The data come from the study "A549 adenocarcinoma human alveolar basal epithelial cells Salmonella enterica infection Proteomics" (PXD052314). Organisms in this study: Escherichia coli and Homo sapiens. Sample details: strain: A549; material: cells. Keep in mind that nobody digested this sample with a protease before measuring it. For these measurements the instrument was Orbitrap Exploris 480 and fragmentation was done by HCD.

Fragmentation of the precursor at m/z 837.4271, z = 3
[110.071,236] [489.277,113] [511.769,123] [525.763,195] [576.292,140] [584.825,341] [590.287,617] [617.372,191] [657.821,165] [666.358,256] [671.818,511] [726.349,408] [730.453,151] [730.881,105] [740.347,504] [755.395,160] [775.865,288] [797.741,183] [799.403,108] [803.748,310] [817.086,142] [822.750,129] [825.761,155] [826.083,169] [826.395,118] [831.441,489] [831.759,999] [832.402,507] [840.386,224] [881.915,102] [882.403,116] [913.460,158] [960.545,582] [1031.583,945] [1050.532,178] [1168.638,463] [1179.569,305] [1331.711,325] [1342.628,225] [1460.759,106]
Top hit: RLNFSHGTHEYHAETIKNVRT 0.99
Elemental formula: C109H168N36O33 | Calculated mass: 2509.2575 Da | Intensity explained: 74% | Cleavages seen: 11 of 20 | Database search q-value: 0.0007 | Protein's organism: Homo sapiens | Measured neutral mass: 2509.259 Da
Fragment annotation:
110.071	imm. H
489.277	y4
525.763	b9²⁺
584.825	y10²⁺
590.287	b10²⁺
617.372	y5
666.358	y11²⁺
671.818	b11²⁺
730.453	y6
730.881	y12²⁺
740.347	b12²⁺
755.395	b6
775.865	b13²⁺
799.403	y13²⁺
831.759	precursor-NH3³⁺
840.386	b14²⁺
881.915	b15-H2O²⁺
882.403	b15-NH3²⁺
913.460	b8
960.545	y8
1031.583	y9
1050.532	b9
1168.638	y10
1179.569	b10
1331.711	y11
1342.628	b11
1460.759	y12